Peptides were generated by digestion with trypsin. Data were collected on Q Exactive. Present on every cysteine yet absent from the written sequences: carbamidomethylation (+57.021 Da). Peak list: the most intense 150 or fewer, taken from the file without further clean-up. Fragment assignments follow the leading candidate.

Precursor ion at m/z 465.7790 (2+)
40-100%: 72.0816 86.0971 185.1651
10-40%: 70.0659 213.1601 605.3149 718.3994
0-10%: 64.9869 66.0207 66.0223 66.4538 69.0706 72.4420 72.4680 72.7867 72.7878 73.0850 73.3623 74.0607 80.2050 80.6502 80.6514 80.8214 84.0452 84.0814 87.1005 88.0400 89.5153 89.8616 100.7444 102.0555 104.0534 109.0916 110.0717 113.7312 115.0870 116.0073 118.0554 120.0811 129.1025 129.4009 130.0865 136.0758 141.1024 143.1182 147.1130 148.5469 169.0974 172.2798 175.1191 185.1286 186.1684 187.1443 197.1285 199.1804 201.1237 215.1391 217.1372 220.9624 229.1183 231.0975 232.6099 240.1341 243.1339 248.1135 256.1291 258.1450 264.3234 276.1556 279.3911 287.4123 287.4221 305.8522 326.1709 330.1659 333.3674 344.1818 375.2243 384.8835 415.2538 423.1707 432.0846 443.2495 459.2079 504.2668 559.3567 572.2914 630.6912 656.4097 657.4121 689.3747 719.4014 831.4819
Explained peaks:
86.0971,immonium L/I
72.0816,immonium V
185.1651,a2
718.3994,y6
213.1601,b2
605.3149,y5
129.1025,y1-H2O
719.4014,y6 isotope
276.1556,y2
147.1130,y1
258.1450,y2-H2O
326.1709,int LTE-H2O
375.2243,y3
201.1237,int EV-CO
344.1818,int LTE
186.1684,a2 isotope
130.0865,y1-NH3
197.1285,int LT-H2O
831.4819,y7
215.1391,int LT
504.2668,y4
443.2495,int LTEV
187.1443,int LT-CO
231.0975,int TE
102.0555,immonium E
87.1005,immonium L/I isotope
229.1183,int EV
459.2079,int TEVE
84.0452,immonium E-H2O
84.0814,immonium K-NH3
330.1659,int TEV
74.0607,immonium T
Best match: VILTEVEK (confidence 0.99)
PTMs: none
Elemental formula: C42H75N9O14
Share of listed intensity explained: 79%